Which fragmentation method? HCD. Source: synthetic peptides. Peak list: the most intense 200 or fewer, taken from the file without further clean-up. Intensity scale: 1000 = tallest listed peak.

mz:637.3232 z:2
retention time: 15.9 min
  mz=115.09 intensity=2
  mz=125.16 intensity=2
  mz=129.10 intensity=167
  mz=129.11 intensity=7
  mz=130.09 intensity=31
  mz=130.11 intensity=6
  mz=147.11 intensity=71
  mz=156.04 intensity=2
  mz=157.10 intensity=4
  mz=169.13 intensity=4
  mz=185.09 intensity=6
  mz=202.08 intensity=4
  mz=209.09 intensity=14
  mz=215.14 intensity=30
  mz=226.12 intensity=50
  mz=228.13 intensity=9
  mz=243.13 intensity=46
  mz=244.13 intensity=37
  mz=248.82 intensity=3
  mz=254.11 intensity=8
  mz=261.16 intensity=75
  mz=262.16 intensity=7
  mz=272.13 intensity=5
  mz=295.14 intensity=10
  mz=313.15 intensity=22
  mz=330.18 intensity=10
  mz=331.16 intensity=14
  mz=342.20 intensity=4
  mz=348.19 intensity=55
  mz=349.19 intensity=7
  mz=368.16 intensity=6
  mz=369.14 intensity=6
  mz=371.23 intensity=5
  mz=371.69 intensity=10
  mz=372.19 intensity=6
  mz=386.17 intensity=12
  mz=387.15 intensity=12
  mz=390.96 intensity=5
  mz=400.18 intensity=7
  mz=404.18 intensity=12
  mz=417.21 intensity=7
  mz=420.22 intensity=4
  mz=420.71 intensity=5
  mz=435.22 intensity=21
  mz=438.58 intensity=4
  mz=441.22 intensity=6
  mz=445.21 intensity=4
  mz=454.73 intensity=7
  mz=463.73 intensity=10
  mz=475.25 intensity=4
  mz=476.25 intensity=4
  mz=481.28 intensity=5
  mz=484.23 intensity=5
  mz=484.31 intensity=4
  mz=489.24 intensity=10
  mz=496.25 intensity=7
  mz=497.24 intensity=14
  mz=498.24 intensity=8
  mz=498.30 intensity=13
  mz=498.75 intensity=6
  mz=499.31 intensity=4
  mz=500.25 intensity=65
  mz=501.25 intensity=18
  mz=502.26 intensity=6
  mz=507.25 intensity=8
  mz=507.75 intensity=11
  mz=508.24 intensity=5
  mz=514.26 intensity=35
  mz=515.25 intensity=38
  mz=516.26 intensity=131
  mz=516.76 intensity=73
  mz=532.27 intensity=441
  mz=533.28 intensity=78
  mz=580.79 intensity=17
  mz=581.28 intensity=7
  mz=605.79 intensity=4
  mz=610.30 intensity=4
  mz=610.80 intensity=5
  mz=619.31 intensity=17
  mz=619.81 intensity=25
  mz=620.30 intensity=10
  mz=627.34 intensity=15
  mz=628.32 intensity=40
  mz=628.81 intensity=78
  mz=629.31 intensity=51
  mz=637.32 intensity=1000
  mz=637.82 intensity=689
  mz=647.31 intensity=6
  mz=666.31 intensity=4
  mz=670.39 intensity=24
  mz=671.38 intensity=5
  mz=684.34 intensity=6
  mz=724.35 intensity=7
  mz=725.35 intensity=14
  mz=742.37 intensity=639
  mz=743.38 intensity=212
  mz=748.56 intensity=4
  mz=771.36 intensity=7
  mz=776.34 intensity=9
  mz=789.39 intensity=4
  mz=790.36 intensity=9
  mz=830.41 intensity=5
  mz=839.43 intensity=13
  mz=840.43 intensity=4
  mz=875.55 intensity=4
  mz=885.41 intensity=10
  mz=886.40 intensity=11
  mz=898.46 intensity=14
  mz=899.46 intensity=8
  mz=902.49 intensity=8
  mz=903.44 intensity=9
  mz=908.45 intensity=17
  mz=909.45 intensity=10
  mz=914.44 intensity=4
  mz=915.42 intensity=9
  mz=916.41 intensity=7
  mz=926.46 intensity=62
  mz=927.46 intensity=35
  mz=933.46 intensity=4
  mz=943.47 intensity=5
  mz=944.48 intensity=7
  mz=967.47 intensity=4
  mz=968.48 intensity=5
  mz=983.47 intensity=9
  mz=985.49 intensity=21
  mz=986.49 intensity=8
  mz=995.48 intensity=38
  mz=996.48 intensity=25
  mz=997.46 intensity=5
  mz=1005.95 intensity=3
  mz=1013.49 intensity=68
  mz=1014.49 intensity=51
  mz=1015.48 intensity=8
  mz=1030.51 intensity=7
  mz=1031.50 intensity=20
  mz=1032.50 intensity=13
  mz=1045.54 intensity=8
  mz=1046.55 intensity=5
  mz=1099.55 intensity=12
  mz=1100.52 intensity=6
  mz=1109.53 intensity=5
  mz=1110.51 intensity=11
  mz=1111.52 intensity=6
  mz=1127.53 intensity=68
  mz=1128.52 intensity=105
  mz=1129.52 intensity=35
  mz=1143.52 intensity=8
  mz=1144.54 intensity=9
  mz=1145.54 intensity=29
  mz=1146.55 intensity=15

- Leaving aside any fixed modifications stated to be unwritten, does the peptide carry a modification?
  The answer is no.

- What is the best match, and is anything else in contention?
  LEVREDPSSNK (prob. 99%)

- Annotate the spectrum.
  129.10 [y1-H2O], 129.11 [immonium R], 130.09 [y1-NH3], 130.11 [y1-H2O 13C], 147.11 [y1], 157.10 [PS-CO internal], 185.09 [PS internal], 202.08 [SN internal], 215.14 [a2], 243.13 [b2], 244.13 [y2-NH3], 254.11 [PSS-H2O internal], 261.16 [y2], 262.16 [y2 13C], 272.13 [PSS internal], 330.18 [y3-H2O], 331.16 [y3-NH3], 342.20 [b3], 348.19 [y3], 349.19 [y3 13C], 371.69 [b6++], 372.19 [b6++ 13C], 386.17 [PSSN internal], 387.15 [DPSS internal], 417.21 [y4-H2O], 420.22 [b7++], 435.22 [y4], 454.73 [b8-H2O++], 463.73 [b8++], 481.28 [b4-NH3], 498.30 [b4], 499.31 [b4 13C], 500.25 [VRED internal], 507.25 [b9++], 507.75 [y9-NH3++], 508.24 [y9-NH3++ 13C], 514.26 [y5-H2O], 515.25 [y5-NH3], 516.26 [y9++], 516.76 [y9++ 13C], 532.27 [y5], 533.28 [y5 13C], 580.79 [y10++], 581.28 [y10++ 13C], 627.34 [b5], 628.32 [parent-H2O++], 628.81 [parent-NH3++], 629.31 [parent-NH3++ 13C], 637.32 [parent++], 637.82 [parent++ 13C], 647.31 [y6], 724.35 [b6-H2O], 725.35 [b6-NH3], 742.37 [b6], 743.38 [b6 13C], 776.34 [y7], 839.43 [b7], 840.43 [b7 13C], 898.46 [a8], 899.46 [a8 13C], 908.45 [b8-H2O], 909.45 [b8-H2O 13C], 914.44 [y8-H2O], 915.42 [y8-NH3], 916.41 [y8-NH3 13C], 926.46 [b8], 927.46 [b8 13C], 995.48 [b9-H2O], 996.48 [b9-H2O 13C], 1013.49 [b9], 1014.49 [b9 13C], 1109.53 [b10-H2O], 1110.51 [b10-NH3], 1111.52 [b10-NH3 13C], 1127.53 [b10], 1143.52 [y10-NH3]

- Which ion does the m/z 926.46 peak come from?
  The ion b8 gives the peak at m/z 926.46; it corresponds to the first 8 residues (LEVREDPS), charge 1+.

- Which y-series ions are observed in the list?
  y1, y2, y3, y4, y5, y6, y7, y9 and y10.